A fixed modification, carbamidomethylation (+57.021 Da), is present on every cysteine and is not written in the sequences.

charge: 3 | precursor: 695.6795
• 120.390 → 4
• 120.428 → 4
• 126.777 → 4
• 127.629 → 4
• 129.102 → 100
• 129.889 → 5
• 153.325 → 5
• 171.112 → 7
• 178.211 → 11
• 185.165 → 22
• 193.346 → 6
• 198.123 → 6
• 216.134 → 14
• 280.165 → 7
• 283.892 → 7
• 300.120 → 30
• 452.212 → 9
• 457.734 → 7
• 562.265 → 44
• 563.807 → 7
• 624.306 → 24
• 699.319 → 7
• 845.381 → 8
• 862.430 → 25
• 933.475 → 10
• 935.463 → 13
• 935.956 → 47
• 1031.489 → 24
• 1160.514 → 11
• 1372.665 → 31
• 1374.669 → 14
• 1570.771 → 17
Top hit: SKPSDPVTLESVQQHW(+31.99)SK, low
Peaks accounted for: 452.212 = y3; 845.381 = y6; 1031.489 = y8; 1160.514 = y9; 1374.669 = y11; 1570.771 = y13; 935.463 = y16(2+); 216.134 = b2; 129.102 = y1-H2O; 699.319 = y5-H2O; 198.123 = b2-H2O; 300.120 = internal PSD

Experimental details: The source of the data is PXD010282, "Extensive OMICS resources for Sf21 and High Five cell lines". Organisms in this study: Spodoptera frugiperda and Trichoplusia ni. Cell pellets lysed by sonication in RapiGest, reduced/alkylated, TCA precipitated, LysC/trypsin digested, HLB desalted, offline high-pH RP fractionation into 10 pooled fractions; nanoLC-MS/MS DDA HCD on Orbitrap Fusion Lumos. Recorded for this sample: strain: High Five; material: cells; extract: tryptic peptides, high pH reversed-phase prefractionated; method: MaxQuant Andromeda peak list, HCD FTMS. Enzyme used for proteolysis: trypsin. Charge deconvolution was applied to those fragments whose charge was readable.